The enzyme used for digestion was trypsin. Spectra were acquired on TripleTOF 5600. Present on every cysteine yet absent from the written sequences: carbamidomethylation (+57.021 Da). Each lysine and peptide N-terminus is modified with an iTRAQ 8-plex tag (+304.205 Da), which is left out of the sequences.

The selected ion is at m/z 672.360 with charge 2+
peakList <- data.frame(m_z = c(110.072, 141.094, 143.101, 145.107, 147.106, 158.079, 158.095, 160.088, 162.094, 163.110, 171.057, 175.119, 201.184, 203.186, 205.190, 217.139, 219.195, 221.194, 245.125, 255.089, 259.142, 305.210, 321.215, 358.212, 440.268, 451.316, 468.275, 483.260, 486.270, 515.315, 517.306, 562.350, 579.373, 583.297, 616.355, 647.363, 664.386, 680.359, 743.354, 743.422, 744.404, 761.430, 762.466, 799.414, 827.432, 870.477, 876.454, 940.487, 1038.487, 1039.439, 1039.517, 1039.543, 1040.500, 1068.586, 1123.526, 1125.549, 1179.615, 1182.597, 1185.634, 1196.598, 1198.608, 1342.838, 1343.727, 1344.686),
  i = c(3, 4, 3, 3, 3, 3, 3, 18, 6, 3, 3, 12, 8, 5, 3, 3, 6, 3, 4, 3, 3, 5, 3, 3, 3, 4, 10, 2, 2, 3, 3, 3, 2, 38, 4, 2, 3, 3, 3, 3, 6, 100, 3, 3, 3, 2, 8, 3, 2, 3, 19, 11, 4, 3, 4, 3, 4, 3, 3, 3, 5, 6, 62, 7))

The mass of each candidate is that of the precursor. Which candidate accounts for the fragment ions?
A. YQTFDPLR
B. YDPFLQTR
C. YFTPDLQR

Candidate B.

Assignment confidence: 0.99
Explained peaks: y1-NH3 at 158.095; y1 at 175.119; y2-NH3 at 259.142; intact tag at 305.210; int PFL at 358.212; b1 at 468.275; int PFLQ at 486.270; y4 at 517.306; b2 at 583.297; y5-NH3 at 647.363; y5 at 664.386; b3 at 680.359; y6-H2O at 743.422; y6-NH3 at 744.404; y6 at 761.430; b4 at 827.432; y7 at 876.454; b6 at 1068.586; parent at 1343.727